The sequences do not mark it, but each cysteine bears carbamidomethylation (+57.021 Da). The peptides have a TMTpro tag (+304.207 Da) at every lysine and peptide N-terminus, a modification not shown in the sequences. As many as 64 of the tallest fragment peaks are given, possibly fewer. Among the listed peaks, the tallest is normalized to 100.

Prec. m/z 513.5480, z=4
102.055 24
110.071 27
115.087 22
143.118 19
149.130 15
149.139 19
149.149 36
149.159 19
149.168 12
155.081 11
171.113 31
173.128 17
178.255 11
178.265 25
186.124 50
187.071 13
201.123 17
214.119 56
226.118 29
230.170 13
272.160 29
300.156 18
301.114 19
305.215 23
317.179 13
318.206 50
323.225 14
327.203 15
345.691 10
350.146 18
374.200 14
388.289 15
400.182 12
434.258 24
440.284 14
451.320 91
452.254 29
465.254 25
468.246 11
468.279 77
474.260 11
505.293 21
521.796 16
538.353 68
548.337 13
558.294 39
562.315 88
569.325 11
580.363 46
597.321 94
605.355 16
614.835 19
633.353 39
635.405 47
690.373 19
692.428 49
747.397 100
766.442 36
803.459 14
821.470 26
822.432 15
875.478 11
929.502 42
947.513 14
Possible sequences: {"EAGAGGLSIAVEGPSK": "99%"}
Mods: only the fixed ones | Molecular formula: C77[13C]14H153N19[15N]4O29 | Bond coverage: 12 of 15 | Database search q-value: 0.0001 | Precursor neutral mass: 2050.163 Da
Assigned peaks:
b6	747.397
y1	451.320
b3	562.315
y2	538.353
y3^2	318.206
y4	692.428
y3	635.405
b8-H2O	929.502
b4	633.353
internal SIA	272.160
y5	821.470
E immonium	102.055
b1	434.258
tag ion	305.215
b2	505.293
b5	690.373
internal AVE	300.156
a4	605.355
b8	947.513
y5-H2O	803.459

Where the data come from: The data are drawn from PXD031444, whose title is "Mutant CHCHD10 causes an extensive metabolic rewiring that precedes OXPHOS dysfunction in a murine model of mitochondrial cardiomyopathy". Sample species: Mus musculus. The digest was prepared with trypsin. How were the spectra acquired? On Orbitrap Fusion Lumos, using HCD.